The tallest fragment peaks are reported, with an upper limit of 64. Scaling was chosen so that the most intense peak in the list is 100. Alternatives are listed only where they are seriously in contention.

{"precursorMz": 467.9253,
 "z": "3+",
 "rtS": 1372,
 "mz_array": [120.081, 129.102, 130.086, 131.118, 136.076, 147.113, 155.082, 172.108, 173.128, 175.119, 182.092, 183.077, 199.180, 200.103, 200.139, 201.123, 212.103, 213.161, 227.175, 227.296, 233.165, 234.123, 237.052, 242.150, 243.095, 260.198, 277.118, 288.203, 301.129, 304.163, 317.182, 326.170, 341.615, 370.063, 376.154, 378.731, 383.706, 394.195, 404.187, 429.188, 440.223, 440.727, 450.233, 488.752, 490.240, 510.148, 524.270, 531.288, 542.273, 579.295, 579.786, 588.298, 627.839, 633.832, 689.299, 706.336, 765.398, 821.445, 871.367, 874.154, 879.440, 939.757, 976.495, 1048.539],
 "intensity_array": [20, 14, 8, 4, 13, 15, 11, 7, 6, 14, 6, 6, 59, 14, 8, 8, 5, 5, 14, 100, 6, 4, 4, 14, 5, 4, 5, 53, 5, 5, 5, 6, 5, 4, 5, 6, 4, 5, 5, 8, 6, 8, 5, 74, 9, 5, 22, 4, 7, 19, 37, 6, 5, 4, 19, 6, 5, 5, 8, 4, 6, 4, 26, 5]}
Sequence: LLQAPGGPHQDLR
Estimated confidence: 99%
Molecular formula: C61H100N20O18
Share of listed intensity explained: 50%
Cleavages seen: 8 of 12
Protein match: V-type proton ATPase 116 kDa subunit a 3 (TCIRG1, Q13488)
Position in protein: 154-166
Protein's organism: Homo sapiens
Neutral mass: 1400.754 Da
Termini: one end was not made by the enzyme
Labelled peaks:
175.119  y_1
288.203  y_2
531.288  y_4
765.398  y_6
879.440  y_8
440.223  y_8++
976.495  y_9
488.752  y_9++
524.270  y_10++
588.298  y_11++
227.175  b_2
579.295  y_11-H2O++
579.786  y_11-NH3++
199.180  a_2
155.082  internal-PG
172.108  internal-QA-CO
200.103  internal-QA
212.103  internal-PGG
242.150  internal-LQ

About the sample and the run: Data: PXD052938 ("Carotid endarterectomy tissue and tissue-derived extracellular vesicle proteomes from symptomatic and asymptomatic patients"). Biological source: Homo sapiens. The sample was digested using trypsin. Acquisition: HCD on Orbitrap Exploris 480.